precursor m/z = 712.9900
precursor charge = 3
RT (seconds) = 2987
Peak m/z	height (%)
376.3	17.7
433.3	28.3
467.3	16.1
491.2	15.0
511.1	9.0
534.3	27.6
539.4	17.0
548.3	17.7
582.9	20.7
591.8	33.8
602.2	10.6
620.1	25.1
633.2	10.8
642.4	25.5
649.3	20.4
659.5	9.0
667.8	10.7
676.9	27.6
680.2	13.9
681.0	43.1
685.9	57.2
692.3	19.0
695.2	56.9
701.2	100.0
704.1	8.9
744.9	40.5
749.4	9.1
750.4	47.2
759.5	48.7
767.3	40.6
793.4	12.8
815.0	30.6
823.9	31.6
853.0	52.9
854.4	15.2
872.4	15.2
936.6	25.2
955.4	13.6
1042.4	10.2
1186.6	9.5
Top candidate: SC[Carbamidomethyl]SGVEFSTSGSSNTDTGK[TMT6plex]
Match confidence: very strong, 99%
Modified residues: carbamidomethylation on C2 and a TMT 6/10/11-plex tag on K19
Chemical formula: C82[13C]4H138N23[15N]O37S
Calculated mass: 2135.9480 Da
Bond coverage: 12 of 18
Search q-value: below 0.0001
From protein: Non-selective voltage-gated ion channel VDAC2 (VDAC2, P45880)
Protein positions: 46-64
Observed mass: 2135.948 Da
Assigned peaks: 376.3 is y1; 433.3 is y2; 491.2 is b5; 534.3 is y3; 539.4 is y9-H2O^2+; 548.3 is y9^2+; 582.9 is y10-H2O^2+; 591.8 is y10^2+; 602.2 is b6-H2O; 620.1 is b6; 642.4 is y11^2+; 649.3 is y4; 676.9 is y12-H2O^2+; 685.9 is y12^2+; 744.9 is b15^2+; 749.4 is b7-H2O; 750.4 is y5; 759.5 is y13^2+; 767.3 is b7; 793.4 is b16-H2O^2+; 815.0 is y14-H2O^2+; 823.9 is y14^2+; 853.0 is b17^2+; 854.4 is b8; 872.4 is b18-H2O^2+; 936.6 is y17-H2O^2+; 955.4 is b9; 1042.4 is b10; 1186.6 is b12

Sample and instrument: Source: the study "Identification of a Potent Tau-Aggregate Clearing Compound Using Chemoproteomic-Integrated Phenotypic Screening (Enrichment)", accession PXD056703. The sample derives from Homo sapiens. Conditions of this sample: strain: SH-SY5Y; material: cell lysate; extract: streptavidin enrichment of probe-labelled proteins. Proteins were proteolysed with trypsin. These are CID spectra acquired on Orbitrap Fusion Lumos. Fragment tolerance: 0.5 m/z.